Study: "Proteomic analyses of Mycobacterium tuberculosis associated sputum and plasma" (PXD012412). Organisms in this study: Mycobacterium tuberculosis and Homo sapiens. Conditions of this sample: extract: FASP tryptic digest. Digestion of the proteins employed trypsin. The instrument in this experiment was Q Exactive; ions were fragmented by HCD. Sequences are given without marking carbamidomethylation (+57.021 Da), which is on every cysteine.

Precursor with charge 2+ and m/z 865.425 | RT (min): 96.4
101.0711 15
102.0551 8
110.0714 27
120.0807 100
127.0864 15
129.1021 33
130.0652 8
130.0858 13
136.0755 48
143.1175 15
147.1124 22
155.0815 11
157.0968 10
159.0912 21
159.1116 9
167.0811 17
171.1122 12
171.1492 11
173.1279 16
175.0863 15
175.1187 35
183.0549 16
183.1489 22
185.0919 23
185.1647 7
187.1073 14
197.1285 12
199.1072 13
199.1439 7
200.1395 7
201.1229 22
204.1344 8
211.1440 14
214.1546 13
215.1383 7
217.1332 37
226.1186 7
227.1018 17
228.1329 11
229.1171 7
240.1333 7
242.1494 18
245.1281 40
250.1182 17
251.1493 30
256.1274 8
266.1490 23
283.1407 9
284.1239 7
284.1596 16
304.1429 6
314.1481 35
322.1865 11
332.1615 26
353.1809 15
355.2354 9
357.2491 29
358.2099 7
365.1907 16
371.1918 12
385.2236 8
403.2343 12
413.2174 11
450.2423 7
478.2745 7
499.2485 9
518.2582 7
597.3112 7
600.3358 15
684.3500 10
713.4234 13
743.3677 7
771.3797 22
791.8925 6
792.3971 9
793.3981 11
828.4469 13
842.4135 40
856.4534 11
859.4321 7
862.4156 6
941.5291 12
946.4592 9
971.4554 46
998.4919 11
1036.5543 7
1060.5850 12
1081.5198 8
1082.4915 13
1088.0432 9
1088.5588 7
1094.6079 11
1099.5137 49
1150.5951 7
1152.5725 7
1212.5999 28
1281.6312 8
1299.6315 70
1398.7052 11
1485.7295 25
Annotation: 175.1187 = y1 +R; 450.2423 = y3 +FQ; 597.3112 = y4 +F; 684.3500 = y5 +S; 771.3797 = y6 +S; 842.4135 = y7 +A; 971.4554 = y8 +E; 1099.5137 = y9 +Q; 1212.5999 = y10 +L; 1299.6315 = y11 +S; 1398.7052 = y12 +V; 1485.7295 = y13 +S; 743.3677 = y13++; 791.8925 = y14++ +P; 245.1281 = b2 +FP; 332.1615 = b3 +S; 518.2582 = b5 +VS; 1082.4915 = y9-NH3; 1281.6312 = y11-H2O; 314.1481 = b3-H2O; 413.2174 = b4-H2O; 217.1332 = a2; 266.1490 = int(PSV-H2O); 284.1596 = int(PSV); 353.1809 = int(LQE-H2O); 371.1918 = int(LQE); 101.0711 = Q immonium; 102.0551 = E immonium; 120.0807 = F immonium; 792.3971 = y14++ 13C
Leading candidate: FPSVSLQEASSFFQR (prob. 99%)
Modified residues: none
Formula: C79H116N20O24
Matched intensity: 45%
Bond coverage: 13 of 14
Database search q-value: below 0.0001
Order not shown by the fragments: F13-Q14